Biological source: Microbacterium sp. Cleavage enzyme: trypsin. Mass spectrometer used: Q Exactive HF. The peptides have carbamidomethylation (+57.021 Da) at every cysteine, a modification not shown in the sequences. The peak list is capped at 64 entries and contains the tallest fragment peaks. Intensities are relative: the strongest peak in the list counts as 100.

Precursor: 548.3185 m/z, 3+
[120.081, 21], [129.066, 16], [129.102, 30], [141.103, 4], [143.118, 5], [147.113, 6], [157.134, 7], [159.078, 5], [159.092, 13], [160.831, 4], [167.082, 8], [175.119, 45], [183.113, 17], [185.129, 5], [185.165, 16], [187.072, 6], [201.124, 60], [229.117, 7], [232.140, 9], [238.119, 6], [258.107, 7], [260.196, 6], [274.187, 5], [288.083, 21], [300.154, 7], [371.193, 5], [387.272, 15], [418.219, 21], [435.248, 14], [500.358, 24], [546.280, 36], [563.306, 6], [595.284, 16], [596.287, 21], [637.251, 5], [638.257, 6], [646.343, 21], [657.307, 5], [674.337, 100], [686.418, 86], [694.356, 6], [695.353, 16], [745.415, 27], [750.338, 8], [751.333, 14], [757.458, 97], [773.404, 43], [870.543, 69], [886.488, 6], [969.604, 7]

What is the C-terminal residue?
R = arginine.

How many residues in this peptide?
The peptide has 15 residues.

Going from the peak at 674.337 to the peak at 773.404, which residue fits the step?
Here the gap is 99.067, a match for valine (V) with its residue mass of 99.068.

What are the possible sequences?
1. RFGGQQVLAGEIIVR (prob. 0.99)

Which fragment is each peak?
175.119 y1 | 274.187 y2 | 387.272 y3 | 500.358 y4 | 686.418 y6 | 757.458 y7 | 870.543 y8 | 969.604 y9 | 418.219 b4 | 546.280 b5 | 674.337 b6 | 773.404 b7 | 886.488 b8 | 657.307 b6-NH3 | 646.343 a6 | 745.415 a7 | 129.066 AG internal | 157.134 LA-CO internal | 159.078 GE-CO internal | 185.129 LA internal | 187.072 GE internal | 258.107 AGE internal | 300.154 GEI internal | 371.193 LAGE internal | 120.081 imm. F

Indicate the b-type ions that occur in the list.
b4, b5, b6, b7 and b8.